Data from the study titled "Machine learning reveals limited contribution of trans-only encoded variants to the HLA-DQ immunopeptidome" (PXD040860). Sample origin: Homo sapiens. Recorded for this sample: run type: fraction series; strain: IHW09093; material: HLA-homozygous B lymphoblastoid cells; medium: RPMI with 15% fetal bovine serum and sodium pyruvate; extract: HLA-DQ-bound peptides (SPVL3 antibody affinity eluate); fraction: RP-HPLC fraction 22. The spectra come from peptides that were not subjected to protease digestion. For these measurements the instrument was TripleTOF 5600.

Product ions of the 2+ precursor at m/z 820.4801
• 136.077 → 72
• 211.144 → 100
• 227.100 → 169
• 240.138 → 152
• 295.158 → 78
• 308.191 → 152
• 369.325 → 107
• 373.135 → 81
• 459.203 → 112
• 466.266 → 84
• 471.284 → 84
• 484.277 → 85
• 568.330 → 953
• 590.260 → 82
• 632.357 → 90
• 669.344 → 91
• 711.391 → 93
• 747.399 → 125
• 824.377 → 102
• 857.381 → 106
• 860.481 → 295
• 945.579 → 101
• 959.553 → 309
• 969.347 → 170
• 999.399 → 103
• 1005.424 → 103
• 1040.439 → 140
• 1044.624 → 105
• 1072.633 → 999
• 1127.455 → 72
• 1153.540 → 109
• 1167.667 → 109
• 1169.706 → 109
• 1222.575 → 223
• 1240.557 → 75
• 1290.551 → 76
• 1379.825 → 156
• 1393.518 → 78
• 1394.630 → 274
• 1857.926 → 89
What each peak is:
ion	m/z
y4	471.28
y5 +P	568.33
b8	860.48
b9 +V	959.55
b10 +I	1072.63
b13 +PPL	1379.83
b5-H2O	484.28
a10	1044.62
int. IP	211.14
Interpretation: LVSTTKTEVIPPLIE
Estimated confidence: 90%
Formula: C75H130N16O24 | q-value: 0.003 | From protein: Apolipoprotein B-100 (APOB, P04114) | Organism: Homo sapiens | Neutral mass: 1638.946 Da